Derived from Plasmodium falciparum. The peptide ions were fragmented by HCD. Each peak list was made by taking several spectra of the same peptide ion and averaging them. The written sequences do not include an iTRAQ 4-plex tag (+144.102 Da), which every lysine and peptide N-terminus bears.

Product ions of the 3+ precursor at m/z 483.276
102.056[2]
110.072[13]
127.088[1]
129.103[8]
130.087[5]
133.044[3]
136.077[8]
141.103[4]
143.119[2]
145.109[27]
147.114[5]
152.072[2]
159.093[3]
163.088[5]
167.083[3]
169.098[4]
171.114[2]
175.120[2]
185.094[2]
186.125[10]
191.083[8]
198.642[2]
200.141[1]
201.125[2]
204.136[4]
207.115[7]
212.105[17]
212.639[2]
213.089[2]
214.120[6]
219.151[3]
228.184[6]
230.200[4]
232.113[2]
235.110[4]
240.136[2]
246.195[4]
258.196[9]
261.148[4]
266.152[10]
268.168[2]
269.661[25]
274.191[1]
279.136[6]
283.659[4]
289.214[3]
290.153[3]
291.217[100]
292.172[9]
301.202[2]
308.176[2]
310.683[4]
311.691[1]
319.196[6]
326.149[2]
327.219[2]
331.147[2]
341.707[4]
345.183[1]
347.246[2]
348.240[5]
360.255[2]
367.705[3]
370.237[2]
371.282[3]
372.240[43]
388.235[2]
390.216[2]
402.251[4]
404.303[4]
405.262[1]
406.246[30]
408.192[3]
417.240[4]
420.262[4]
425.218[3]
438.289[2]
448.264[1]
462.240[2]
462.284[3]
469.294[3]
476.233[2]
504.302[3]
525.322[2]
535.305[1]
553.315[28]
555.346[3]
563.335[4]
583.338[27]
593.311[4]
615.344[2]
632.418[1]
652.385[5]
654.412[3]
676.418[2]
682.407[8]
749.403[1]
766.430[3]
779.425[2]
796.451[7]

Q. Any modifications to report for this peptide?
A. No, nothing to report.

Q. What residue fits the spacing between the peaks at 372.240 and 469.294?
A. The residue mass of proline (P) is 97.053, which matches the gap of 97.054.

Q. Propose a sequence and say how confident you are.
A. INPNVNVFDK
Probability correct: 99%

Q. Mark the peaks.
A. 291.217 -> y1 | 406.246 -> y2 | 553.315 -> y3 | 652.385 -> y4 | 766.430 -> y5 | 258.196 -> b1 | 372.240 -> b2 | 469.294 -> b3 | 583.338 -> b4 | 682.407 -> b5 | 796.451 -> b6 | 274.191 -> y1-NH3 | 388.235 -> y2-H2O | 535.305 -> y3-H2O | 749.403 -> y5-NH3 | 779.425 -> b6-NH3 | 230.200 -> a1 | 555.346 -> a4 | 654.412 -> a5 | 186.125 -> int(NV-CO) | 212.105 -> int(NP) | 214.120 -> int(NV) | 326.149 -> int(NPN) | 425.218 -> int(NPNV) | 145.109 -> whole tag

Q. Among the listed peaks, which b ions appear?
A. b1, b2, b3, b4, b5 and b6.

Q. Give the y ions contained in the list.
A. y1, y2, y3, y4 and y5.

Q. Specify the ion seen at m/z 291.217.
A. You are looking at y1 at m/z 291.217, which corresponds to the last residue (K), charge 1+.